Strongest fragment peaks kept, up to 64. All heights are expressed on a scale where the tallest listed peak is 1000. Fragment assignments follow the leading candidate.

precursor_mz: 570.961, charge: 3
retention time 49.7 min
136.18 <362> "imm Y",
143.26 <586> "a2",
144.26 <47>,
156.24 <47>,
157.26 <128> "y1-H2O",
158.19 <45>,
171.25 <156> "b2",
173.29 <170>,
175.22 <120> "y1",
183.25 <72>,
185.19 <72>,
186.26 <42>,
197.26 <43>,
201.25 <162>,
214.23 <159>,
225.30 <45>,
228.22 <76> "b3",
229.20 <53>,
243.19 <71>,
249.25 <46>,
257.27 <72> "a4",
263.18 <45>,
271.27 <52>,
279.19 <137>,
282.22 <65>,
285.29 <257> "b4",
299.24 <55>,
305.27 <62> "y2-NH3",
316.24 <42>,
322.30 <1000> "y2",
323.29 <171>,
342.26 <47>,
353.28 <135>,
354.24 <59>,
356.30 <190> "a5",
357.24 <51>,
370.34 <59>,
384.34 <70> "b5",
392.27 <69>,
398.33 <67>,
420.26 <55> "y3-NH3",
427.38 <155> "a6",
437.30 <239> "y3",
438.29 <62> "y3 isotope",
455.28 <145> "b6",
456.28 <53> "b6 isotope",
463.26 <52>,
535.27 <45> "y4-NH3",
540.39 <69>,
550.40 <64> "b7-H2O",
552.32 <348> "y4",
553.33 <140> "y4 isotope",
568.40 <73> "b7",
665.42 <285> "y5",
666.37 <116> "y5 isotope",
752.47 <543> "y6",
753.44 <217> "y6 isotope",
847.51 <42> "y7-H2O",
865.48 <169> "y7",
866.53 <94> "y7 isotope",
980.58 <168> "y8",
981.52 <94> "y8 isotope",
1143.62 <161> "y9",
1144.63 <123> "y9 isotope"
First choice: GLGGVAIYDLSLDDFR - 0.99
Modifications: none; Theoretical neutral mass: 1709.8625 Da; Backbone bonds with an ion: 14 of 15; From protein: Chitinase-like protein EN03 isoform X1 (LOC413324, A0A7M7IRR6); Order not fixed by the main ion series: G1-L2

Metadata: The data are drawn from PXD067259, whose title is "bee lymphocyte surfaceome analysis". The sample analysed here came from Apis mellifera. Recorded for this sample: material: hemocytes; extract: cell-surface tryptic shaving peptides. The proteins underwent trypsin digestion. Fragmentation by HCD; spectra measured on Orbitrap Exploris 240. Fragments were measured at unit resolution, so match them within 0.5 m/z.